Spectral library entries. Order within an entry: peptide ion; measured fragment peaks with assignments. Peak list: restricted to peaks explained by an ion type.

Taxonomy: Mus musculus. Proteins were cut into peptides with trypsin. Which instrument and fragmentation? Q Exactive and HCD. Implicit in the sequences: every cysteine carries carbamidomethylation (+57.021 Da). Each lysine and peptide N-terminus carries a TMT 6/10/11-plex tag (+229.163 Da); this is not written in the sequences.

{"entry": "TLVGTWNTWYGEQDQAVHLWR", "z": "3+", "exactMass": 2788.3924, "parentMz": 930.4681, "msms": [[101.071, 8.2, "Q immonium"], [110.072, 31.5, "H immonium"], [136.076, 19.8, "Y immonium"], [159.092, 100.0, "W immonium"], [175.119, 19.6, "y1"], [230.170, 53.1, "intact tag"], [251.150, 10.3, "int HL"], [331.218, 9.6, "b1"], [361.198, 11.7, "y2"], [444.302, 21.4, "b2"], [474.282, 11.0, "y3"], [543.371, 24.6, "b3"], [600.393, 16.7, "b4"], [611.342, 21.7, "y4"], [673.445, 8.1, "a5"], [683.430, 11.8, "b5-18"], [701.440, 33.9, "b5"], [781.446, 9.3, "y6"], [859.522, 8.6, "a6"], [887.519, 11.8, "b6"], [909.506, 23.3, "y7"], [1001.560, 13.2, "b7"], [1024.532, 8.7, "y8"], [1084.596, 11.2, "b8-18"], [1102.614, 11.8, "b8"], [1152.588, 8.0, "y9"], [1338.656, 27.6, "y11"], [1501.723, 13.9, "y12"]]}
Certainty: 0.99

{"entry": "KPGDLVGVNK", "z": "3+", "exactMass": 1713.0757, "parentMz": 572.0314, "msms": [[229.118, 6.1, "int DL"], [230.170, 100.0, "intact tag"], [294.217, 10.5, "b1^2+"], [376.276, 36.6, "y1"], [428.768, 71.9, "b4^2+"], [485.310, 11.2, "b5^2+"], [490.319, 35.3, "y2"], [534.844, 6.9, "b6^2+"], [563.356, 11.1, "b7^2+"], [587.428, 13.5, "b1"], [646.409, 26.5, "y4"], [745.476, 7.0, "y5"], [856.527, 6.7, "b4"], [858.562, 7.9, "y6"], [1127.664, 9.9, "y9"]]}
Certainty: 0.99